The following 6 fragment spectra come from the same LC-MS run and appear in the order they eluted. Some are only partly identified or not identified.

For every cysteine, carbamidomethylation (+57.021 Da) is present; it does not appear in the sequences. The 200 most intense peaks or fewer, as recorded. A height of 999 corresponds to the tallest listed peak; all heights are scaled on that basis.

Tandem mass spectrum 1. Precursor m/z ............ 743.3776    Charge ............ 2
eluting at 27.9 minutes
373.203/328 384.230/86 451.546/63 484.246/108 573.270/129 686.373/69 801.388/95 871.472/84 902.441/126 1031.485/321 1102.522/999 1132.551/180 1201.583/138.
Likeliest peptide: VANVAETDLAEPEK (secure, 99%)
Matched peaks: y(3) at 373.203, b(4) at 384.230, y(4)-H2O at 484.246, y(6) at 686.373, y(7) at 801.388, y(8) at 902.441, y(9) at 1031.485, y(10) at 1102.522, y(11) at 1201.583

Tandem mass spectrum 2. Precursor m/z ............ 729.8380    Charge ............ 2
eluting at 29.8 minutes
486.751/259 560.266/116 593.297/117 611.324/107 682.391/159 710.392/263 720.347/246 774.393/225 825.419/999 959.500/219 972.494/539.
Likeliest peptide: TRPQQVDFM(+15.99)SAY (probable, 85%); alternatively anything else (outside chance, 15%)
Matched peaks: b(8)++ at 486.751, b(9)++ at 560.266, b(5) at 611.324, b(6) at 710.392, b(7) at 825.419, b(8) at 972.494

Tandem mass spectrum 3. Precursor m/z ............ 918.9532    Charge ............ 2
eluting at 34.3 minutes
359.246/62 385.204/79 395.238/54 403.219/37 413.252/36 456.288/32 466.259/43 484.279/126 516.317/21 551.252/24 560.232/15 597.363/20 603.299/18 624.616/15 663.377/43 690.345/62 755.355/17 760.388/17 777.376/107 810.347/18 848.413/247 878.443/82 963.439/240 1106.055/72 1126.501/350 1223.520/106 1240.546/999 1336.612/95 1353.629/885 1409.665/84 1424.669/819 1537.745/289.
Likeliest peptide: EAVLAINYDASSEDIAR (secure, 99%)
Matched peaks: y(3) at 359.246, b(5) at 484.279, b(6) at 597.363, y(6) at 690.345, y(7) at 777.376, y(8) at 848.413, y(9) at 963.439, y(10) at 1126.501, y(11)-NH3 at 1223.520, y(11) at 1240.546, y(12)-NH3 at 1336.612, y(12) at 1353.629, y(13) at 1424.669, y(14) at 1537.745

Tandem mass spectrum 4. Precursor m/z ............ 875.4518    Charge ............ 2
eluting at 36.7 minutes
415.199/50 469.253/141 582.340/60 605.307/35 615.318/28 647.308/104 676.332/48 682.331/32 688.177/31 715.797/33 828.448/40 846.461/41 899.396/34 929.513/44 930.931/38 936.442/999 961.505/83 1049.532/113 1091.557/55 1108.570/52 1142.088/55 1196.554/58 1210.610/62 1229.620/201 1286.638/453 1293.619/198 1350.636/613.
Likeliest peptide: ATLIGPM(+15.99)IPSAYLDDR as its M+1 isotope (probable, 90%)
Matched peaks: int(IGPM(+15.99)) at 415.199, y(11)++ at 647.308, y(8) at 936.442, y(9) at 1049.532, y(10) at 1196.554, y(11)-CH4SO at 1229.620, y(12)-CH4SO at 1286.638, y(11) at 1293.619, y(12) at 1350.636

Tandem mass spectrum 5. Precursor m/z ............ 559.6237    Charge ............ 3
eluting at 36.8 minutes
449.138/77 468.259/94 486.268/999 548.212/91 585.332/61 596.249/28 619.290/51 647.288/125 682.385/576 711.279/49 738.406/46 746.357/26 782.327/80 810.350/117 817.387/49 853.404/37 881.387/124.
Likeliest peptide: VWM(+15.99)DVYALPVPGAGGK as its M+1 isotope (favoured, 65%); alternatively VW(+15.99)MDVYALPVPGAGGK as its M+1 isotope (outside chance, 25%)
The site of the modification is ambiguous.
Matched peaks for the leading candidate: y(6) at 486.268, b(4) at 548.212, y(7) at 585.332, a(5) at 619.290, b(5) at 647.288, y(8) at 682.385, b(6)-CH4SO at 746.357, b(6) at 810.350, b(7)-CH4SO at 817.387, b(7) at 881.387

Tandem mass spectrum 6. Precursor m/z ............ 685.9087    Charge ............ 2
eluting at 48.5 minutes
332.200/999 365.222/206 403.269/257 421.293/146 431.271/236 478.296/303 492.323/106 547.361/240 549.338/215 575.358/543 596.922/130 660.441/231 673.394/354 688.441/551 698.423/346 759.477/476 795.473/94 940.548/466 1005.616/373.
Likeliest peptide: FALVPLGPPLLAY (probable, 90%)
Matched peaks: b(3) at 332.200, int(PLGP) at 365.222, a(4) at 403.269, b(4) at 431.271, int(PPLLA) at 492.323, int(PLGPPL) at 575.358, y(6) at 673.394, b(7) at 698.423, b(8) at 795.473, y(9) at 940.548, b(10) at 1005.616

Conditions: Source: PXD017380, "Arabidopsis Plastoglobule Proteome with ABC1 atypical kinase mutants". Taxonomy: Arabidopsis thaliana. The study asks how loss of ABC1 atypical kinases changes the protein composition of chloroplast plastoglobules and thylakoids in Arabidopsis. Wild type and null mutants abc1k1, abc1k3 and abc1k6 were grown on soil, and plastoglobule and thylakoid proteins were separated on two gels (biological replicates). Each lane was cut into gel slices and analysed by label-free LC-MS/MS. Sample conditions: strain: Col-0; time: 2.5 weeks growth; medium: soil, 16 hour photoperiod. The protease here was trypsin. The measurements were made on Q Exactive.